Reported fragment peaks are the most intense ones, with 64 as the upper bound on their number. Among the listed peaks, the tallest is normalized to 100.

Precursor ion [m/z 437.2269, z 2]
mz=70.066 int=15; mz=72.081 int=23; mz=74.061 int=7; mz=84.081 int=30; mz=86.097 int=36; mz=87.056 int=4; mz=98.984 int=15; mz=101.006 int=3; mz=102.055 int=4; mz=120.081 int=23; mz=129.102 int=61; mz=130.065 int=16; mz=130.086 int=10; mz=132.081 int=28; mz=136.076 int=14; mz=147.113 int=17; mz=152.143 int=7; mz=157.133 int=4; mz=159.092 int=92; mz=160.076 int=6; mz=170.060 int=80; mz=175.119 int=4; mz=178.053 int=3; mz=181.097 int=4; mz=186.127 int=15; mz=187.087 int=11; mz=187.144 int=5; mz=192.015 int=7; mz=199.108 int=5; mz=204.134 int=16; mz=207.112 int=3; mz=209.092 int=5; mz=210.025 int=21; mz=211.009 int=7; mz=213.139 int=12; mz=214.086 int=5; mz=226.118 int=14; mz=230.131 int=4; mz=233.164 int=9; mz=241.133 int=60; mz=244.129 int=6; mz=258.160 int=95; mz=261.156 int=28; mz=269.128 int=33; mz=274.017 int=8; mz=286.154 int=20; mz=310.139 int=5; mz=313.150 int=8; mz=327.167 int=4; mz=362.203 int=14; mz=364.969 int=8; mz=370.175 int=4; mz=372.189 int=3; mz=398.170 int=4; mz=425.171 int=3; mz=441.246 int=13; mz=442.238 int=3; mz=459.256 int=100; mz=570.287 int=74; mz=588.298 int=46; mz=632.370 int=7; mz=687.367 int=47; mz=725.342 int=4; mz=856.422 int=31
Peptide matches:
#1 WVEPTNK [0.99]
Modifications: none
Theoretical neutral mass: 872.4392 Da
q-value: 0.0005
Protein: Uncharacterized protein (Fjoh_4371, A5FBP5)
Observed mass: 872.439 Da
Residues the ladder does not order: none
Fragment ions: 70.066 [immonium P] | 72.081 [immonium V] | 74.061 [immonium T] | 84.081 [immonium K-NH3] | 87.056 [immonium N] | 102.055 [immonium E] | 129.102 [y1-H2O] | 130.086 [y1-NH3] | 147.113 [y1] | 159.092 [immonium W] | 181.097 [int PT-H2O] | 199.108 [int PT] | 230.131 [y4 2+] | 244.129 [y2-NH3] | 258.160 [a2] | 261.156 [y2] | 286.154 [b2] | 313.150 [int PTN] | 362.203 [y3] | 441.246 [y4-H2O] | 459.256 [y4] | 570.287 [y5-H2O] | 588.298 [y5] | 687.367 [y6]

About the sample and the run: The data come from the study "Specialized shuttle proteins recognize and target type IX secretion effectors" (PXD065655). The sample was taken from Flavobacterium johnsoniae. Recorded for this sample: strain: CJ1827 (streptomycin-resistant derivative of ATCC 17061); material: cell lysate; medium: Casitone Yeast Extract (CYE); extract: anti-GFP co-immunoprecipitation after DSSO cross-linking. Digest: trypsin. Spectra from Q Exactive Plus. Fragment m/z values are singly charged equivalents where a charge could be assigned, and as recorded otherwise.